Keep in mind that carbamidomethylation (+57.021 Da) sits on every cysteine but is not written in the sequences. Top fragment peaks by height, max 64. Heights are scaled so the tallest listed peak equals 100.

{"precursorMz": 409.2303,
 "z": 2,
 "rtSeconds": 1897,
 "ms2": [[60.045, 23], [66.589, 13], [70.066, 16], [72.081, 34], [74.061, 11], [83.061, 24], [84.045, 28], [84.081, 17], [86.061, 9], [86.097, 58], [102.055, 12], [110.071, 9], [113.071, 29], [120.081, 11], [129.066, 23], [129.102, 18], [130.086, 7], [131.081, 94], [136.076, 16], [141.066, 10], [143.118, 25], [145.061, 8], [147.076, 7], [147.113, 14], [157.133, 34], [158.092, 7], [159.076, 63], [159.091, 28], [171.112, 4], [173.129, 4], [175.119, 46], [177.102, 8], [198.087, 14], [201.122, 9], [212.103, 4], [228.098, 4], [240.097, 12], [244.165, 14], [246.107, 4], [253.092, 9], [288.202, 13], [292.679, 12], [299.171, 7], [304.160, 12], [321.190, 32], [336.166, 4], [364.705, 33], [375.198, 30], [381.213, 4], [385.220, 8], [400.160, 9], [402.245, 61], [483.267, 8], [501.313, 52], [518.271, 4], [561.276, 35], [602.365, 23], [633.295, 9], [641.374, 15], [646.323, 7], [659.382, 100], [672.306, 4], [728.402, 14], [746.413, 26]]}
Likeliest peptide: ASGTVNIR, 99%
Modified residues: none | Formula: C33H60N12O12 | Monoisotopic mass: 816.4454 Da | Error: +0.8 ppm | Share of listed intensity explained: 60% | Bond coverage: 7 of 7 | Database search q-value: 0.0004 | Protein: Threonine--tRNA ligase 1, cytoplasmic (Tars1, Q9D0R2) | Location: 681-688 | Species: Mus musculus | Precursor neutral mass: 816.446 Da | Stretches of unproven order: none
Fragment annotation: 60.045: imm. S | 72.081: imm. V | 74.061: imm. T | 86.097: imm. L/I | 131.081: a2 | 141.066: b2-H2O | 145.061: int SG | 158.092: y1-NH3 | 159.076: b2 | 173.129: int TV-CO | 175.119: y1 | 198.087: b3-H2O | 201.122: int TV | 228.098: int SGT-H2O | 246.107: int SGT | 288.202: y2 | 292.679: y5-H2O^2 | 321.190: y6-H2O^2 | 364.705: y7-H2O^2 | 385.220: y3-NH3 | 402.245: y3 | 501.313: y4 | 602.365: y5 | 641.374: y6-H2O | 659.382: y6 | 728.402: y7-H2O | 746.413: y7

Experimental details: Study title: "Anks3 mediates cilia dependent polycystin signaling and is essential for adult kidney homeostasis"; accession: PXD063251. Species of origin: Mus musculus. Recorded for this sample: strain: Pkd1 flox/flox; Pax8rtTA; TetOCre; material: primary kidney cell culture; extract: anti-Anks3 immunoprecipitate, 75 kDa gel band. The protease here was trypsin. These spectra were measured on Q Exactive Plus.